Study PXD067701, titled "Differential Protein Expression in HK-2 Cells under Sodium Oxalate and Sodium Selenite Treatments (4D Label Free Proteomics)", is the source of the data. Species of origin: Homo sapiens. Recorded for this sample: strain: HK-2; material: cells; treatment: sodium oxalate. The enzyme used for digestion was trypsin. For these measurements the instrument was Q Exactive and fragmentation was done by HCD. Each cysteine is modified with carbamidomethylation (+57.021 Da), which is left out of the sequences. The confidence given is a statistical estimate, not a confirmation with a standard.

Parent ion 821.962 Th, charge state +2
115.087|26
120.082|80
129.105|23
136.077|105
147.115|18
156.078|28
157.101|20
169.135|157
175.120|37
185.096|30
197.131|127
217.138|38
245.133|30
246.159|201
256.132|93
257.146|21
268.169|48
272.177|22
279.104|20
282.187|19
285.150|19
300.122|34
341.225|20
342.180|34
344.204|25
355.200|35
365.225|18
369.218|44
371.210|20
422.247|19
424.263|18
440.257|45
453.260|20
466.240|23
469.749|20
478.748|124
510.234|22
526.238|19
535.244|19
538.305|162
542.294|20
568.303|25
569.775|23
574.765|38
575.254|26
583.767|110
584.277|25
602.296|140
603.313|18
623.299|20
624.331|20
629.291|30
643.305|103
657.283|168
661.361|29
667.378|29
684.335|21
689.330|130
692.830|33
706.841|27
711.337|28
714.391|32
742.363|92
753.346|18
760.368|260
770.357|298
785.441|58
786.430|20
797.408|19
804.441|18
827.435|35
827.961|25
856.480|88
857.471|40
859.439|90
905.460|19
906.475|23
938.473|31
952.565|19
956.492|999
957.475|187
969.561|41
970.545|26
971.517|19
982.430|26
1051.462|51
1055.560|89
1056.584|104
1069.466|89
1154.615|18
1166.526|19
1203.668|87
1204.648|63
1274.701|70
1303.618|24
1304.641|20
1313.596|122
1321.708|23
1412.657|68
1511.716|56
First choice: SPALAFSLAATAQAAPR [very likely]
PTMs: none; Explained intensity: 14%; Bonds covered: 11 of 16; Organism: Homo sapiens; Observed mass: 1641.909 Da; Residues whose order the peaks leave open: S1-P2, T11-A15
Annotation: 120.08 [imm. F]; 157.10 [a2]; 175.12 [y1]; 185.10 [b2]; 256.13 [b3]; 272.18 [y2]; 341.23 [a4]; 369.22 [b4]; 422.25 [b5-H2O]; 440.26 [b5]; 714.39 [y7]; 785.44 [y8]; 856.48 [y9]; 969.56 [y10]; 1056.58 [y11]; 1203.67 [y12]; 1274.70 [y13]